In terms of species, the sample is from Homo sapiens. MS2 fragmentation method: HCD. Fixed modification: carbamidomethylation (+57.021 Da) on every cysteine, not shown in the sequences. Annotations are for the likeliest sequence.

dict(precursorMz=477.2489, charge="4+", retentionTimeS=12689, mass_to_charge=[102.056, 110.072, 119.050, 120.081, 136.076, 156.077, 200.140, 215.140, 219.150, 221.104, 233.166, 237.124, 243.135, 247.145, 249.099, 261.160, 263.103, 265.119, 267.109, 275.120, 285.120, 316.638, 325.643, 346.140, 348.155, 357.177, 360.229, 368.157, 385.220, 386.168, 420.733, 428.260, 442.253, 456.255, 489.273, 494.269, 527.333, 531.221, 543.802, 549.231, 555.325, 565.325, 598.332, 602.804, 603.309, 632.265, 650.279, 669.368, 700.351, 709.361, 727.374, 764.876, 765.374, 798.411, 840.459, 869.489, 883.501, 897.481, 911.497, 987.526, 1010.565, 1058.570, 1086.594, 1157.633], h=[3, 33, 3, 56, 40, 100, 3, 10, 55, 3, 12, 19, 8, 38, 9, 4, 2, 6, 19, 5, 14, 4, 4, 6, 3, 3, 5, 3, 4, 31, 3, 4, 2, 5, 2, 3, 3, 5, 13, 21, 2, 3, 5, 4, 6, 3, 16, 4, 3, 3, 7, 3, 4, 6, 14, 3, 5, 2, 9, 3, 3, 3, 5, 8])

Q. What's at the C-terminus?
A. H, that is, histidine.

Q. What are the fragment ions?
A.
immonium E	102.056
immonium H	110.072
immonium F	120.081
immonium Y	136.076
y1	156.077
int. LE-CO	215.140
a2	219.150
int. FL-CO	233.166
int. TY-CO	237.124
int. LE	243.135
b2	247.145
int. FL	261.160
int. TY	265.119
y2-H2O	267.109
y4^2	275.120
y2	285.120
y5-H2O^2	316.638
y5^2	325.643
int. LEN	357.177
b3	360.229
y3-H2O	368.157
int. IRD	385.220
y3	386.168
int. IRDA	456.255
b4	489.273
y4-H2O	531.221
b9^2	543.802
y4	549.231
y10^2	602.804
b5	603.309
y5-H2O	632.265
y5	650.279
y12-H2O^2	700.351
y12^2	709.361
y13-H2O^2	764.876
y13-NH3^2	765.374
b9	1086.594
b10	1157.633

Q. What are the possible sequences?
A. VFLENVIRDAVTYTEH
Est. probability: 0.99

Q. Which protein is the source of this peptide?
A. Histone H4 (H4C1, P62805), residues 61 to 76.

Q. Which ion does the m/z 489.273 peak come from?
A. m/z 489.273 = b4; the first 4 residues (VFLE), charge 1+.